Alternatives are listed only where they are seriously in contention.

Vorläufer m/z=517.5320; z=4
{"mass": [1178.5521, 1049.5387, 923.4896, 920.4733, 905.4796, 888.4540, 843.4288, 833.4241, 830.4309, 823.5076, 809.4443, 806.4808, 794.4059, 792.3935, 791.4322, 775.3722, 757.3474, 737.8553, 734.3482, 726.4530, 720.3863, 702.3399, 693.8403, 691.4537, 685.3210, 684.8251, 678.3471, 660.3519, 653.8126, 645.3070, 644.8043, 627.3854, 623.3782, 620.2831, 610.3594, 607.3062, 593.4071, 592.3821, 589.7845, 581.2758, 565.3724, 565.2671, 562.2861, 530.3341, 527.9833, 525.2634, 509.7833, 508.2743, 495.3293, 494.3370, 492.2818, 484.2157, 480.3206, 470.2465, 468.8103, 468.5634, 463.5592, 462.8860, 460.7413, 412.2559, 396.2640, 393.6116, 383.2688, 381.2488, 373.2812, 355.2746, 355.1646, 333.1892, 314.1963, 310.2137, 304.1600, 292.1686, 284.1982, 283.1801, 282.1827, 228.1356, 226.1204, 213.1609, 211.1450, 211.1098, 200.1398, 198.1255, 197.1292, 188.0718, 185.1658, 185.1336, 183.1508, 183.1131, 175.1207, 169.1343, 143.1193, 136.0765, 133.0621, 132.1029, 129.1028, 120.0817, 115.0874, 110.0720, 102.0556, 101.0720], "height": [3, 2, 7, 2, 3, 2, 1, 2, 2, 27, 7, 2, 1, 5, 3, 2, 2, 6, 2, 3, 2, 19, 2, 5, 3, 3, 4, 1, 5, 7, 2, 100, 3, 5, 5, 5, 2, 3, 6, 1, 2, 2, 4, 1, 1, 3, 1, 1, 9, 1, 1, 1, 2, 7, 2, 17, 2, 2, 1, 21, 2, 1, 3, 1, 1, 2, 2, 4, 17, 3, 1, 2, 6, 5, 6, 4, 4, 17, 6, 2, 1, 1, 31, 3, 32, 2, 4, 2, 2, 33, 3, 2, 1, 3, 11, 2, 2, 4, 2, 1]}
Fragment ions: 175.1207 (y1) | 333.1892 (y3) | 470.2465 (y4) | 607.3062 (y5) | 304.1600 (y5^2) | 720.3863 (y6) | 791.4322 (y7) | 920.4733 (y8) | 460.7413 (y8^2) | 525.2634 (y9^2) | 1178.5521 (y10) | 589.7845 (y10^2) | 653.8126 (y11^2) | 702.3399 (y12^2) | 468.5634 (y12^3) | 737.8553 (y13^2) | 794.4059 (y14^2) | 562.2861 (y15^3) | 213.1609 (b2) | 284.1982 (b3) | 383.2688 (b4) | 480.3206 (b5) | 593.4071 (b6) | 581.2758 (y10-NH3^2) | 644.8043 (y11-H2O^2) | 645.3070 (y11-NH3^2) | 185.1658 (a2) | 355.2746 (a4) | 282.1827 (int. PLA) | 310.2137 (int. VPL) | 355.1646 (int. PQE) | 381.2488 (int. LAVP) | 101.0720 (imm(Q)) | 102.0556 (imm(E)) | 110.0720 (imm(H))
Putative peptide: VLAVPLAPQEEEALHHSAR - near certain
PTMs: none
Chemical formula: C91H147N27O28
Calculated mass: 2066.0909 Da
Matched intensity: 32%
Bonds covered: 16 of 18
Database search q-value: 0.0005
Source protein: L-lactate dehydrogenase (ldh, A0A1M6E636)
Position in protein: 285-303
Precursor neutral mass: 2066.099 Da

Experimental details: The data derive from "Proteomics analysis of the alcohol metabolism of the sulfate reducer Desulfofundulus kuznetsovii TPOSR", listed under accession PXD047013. The sample derives from Desulfofundulus sp. TPOSR. Sample conditions: strain: TPOSR (DSM 110707); genome: GCF_011393055.1; material: cells; treatment: methanol (20 mM) as electron donor; time: mid-exponential phase. The protease used was trypsin. Spectra were recorded on Orbitrap Exploris 480 using HCD fragmentation.